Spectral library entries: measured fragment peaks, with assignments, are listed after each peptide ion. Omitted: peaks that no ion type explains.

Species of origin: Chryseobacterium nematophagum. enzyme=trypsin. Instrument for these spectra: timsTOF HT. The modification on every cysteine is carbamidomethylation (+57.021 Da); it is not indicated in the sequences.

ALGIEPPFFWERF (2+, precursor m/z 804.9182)
242.150 ... 32 "b3+"
300.158 ... 21 "internal GIE"
327.238 ... 69 "a4+"
355.236 ... 27 "b4+"
413.238 ... 18 "internal LGIE"
451.230 ... 17 "y3+"
456.283 ... 55 "a5+"
484.275 ... 69 "b5+"
581.328 ... 16 "b6+"
637.310 ... 47 "y4+"
675.335 ... 15 "y10-H2O++"
784.374 ... 30 "y5+"
825.445 ... 16 "b8+"
931.444 ... 15 "y6+"
972.518 ... 14 "b9+"
1028.500 ... 122 "y7+"
1125.553 ... 999 "y8+"
1254.596 ... 147 "y9+"
1424.702 ... 22 "y11+"
P(correct): 99%

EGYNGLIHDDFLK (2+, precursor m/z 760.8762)
335.137 ... 12 "internal GYN"
350.134 ... 13 "b3+"
407.267 ... 21 "y3+"
503.195 ... 21 "b5-H2O+"
504.174 ... 29 "b5-NH3+"
515.187 ... 19 "internal HDDF"
521.198 ... 16 "b5+"
522.295 ... 47 "y4+"
529.288 ... 15 "y9++"
606.290 ... 48 "a6+"
616.269 ... 58 "b6-H2O+"
617.254 ... 19 "b6-NH3+"
634.285 ... 27 "b6+"
637.320 ... 89 "y5+"
696.344 ... 18 "y12++"
719.375 ... 15 "a7+"
730.344 ... 12 "b7-NH3+"
747.371 ... 23 "b7+"
756.371 ... 22 "y6-H2O+"
774.381 ... 267 "y6+"
869.456 ... 13 "y7-H2O+"
884.421 ... 12 "b8+"
887.465 ... 143 "y7+"
981.449 ... 16 "b9-H2O+"
999.457 ... 16 "b9+"
1000.549 ... 51 "y8+"
1057.567 ... 99 "y9+"
1096.469 ... 24 "b10-H2O+"
1114.482 ... 23 "b10+"
1171.615 ... 150 "y10+"
1243.523 ... 16 "b11-H2O+"
1261.542 ... 33 "b11+"
1334.680 ... 74 "y11+"
1346.640 ... 14 "a12+"
1356.610 ... 19 "b12-H2O+"
1374.626 ... 21 "b12+"
1391.693 ... 88 "y12+"
1520.740 ... 999 "precursor+"
P(correct): 99%

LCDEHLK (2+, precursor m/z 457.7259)
251.151 ... 18 "internal HL"
260.198 ... 13 "y2+"
267.108 ... 25 "internal EH"
274.121 ... 10 "b2+"
276.065 ... 13 "internal CD"
364.126 ... 25 "internal DEH-H2O"
380.193 ... 27 "internal EHL"
382.136 ... 171 "internal DEH"
389.150 ... 12 "b3+"
397.257 ... 106 "y3+"
405.108 ... 34 "internal CDE"
495.222 ... 65 "internal DEHL"
508.290 ... 30 "y4-H2O+"
526.299 ... 114 "y4+"
542.167 ... 252 "internal CDEH"
623.316 ... 22 "y5-H2O+"
627.257 ... 134 "a5+"
637.242 ... 15 "b5-H2O+"
641.327 ... 415 "y5+"
655.250 ... 239 "b5+"
740.341 ... 17 "a6+"
768.336 ... 13 "b6+"
783.345 ... 39 "y6-H2O+"
784.332 ... 93 "y6-NH3+"
801.357 ... 999 "y6+"
914.445 ... 30 "precursor+"
P(correct): 99%